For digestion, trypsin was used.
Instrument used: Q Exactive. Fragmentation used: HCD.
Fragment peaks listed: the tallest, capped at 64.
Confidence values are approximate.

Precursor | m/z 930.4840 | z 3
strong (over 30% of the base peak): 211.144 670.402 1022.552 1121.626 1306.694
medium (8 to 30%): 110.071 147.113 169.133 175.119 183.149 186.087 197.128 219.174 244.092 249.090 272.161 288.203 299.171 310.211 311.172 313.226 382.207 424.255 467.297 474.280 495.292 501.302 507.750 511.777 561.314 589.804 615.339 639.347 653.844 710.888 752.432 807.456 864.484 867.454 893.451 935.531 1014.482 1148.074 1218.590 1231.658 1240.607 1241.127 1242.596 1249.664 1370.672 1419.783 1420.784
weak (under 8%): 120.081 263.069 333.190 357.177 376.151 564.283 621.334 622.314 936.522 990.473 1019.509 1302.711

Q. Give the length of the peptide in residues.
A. Length: 26 residues.

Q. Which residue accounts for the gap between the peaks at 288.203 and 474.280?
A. The residue mass of tryptophan (W) is 186.079, which matches the gap of 186.077.

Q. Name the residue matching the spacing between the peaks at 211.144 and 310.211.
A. The separation is 99.067, consistent with valine (V) at residue mass 99.068.

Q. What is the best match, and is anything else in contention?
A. IPVNAGSIDM[+15.9949]LDQLGQVSAGHPVWLR
Reliability: probable

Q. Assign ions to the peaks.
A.
H immonium 110.071
internal PV-28 169.133
y1 175.119
a2 183.149
internal NA 186.087
internal PV 197.128
b2 211.144
internal DQ 244.092
internal DM[+15.9949] 263.069
y2 288.203
internal QLG 299.171
b3 310.211
internal PVN 311.172
internal LDQ 357.177
internal IDM[+15.9949] 376.151
internal PVNA 382.207
b4 424.255
a5 467.297
y3 474.280
b5 495.292
y9^2 511.777
y10^2 561.314
b7-18 621.334
b7-17 622.314
b7 639.347
y12^2 653.844
y5 670.402
b8 752.432
y6 807.456
y7 864.484
b9 867.454
y8 935.531
b10 1014.482
y18^2 1019.509
y9 1022.552
y10 1121.626
y21^2 1148.074
y11-18 1231.658
y23^2 1240.607
b12 1242.596
y11 1249.664
y12 1306.694
b13 1370.672
y13 1419.783
y13 iso1 1420.784

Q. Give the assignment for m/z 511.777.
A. Ion y9^2 is the peak at m/z 511.777: the last 9 residues (SAGHPVWLR), charge 2+.

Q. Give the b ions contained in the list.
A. b2, b3, b4, b5, b7, b8, b9, b10, b12 and b13.